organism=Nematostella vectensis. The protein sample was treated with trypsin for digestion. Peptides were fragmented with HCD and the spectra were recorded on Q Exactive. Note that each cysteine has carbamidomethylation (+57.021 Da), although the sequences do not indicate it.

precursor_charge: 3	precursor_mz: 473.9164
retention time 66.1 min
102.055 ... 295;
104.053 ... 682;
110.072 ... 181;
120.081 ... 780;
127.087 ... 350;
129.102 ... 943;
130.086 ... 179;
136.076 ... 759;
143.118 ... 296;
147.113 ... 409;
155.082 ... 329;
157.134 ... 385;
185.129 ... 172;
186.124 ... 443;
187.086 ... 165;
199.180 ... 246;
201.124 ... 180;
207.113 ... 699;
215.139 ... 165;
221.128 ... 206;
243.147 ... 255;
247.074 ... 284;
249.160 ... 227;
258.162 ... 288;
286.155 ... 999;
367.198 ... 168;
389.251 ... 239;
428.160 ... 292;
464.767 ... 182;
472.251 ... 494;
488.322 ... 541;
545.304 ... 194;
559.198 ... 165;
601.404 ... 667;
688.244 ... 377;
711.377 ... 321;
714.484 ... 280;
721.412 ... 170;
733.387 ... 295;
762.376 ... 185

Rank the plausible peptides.
QAMDMEIIVNKK (prob. 99%)

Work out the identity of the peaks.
{"y1": 147.113, "y3": 389.251, "y4": 488.322, "y5": 601.404, "y6": 714.484, "y9 2+": 545.304, "y1-H2O": 129.102, "y1-NH3": 130.086, "b4-H2O": 428.160, "b5-H2O": 559.198, "b6-H2O": 688.244, "immonium E": 102.055, "immonium M": 104.053}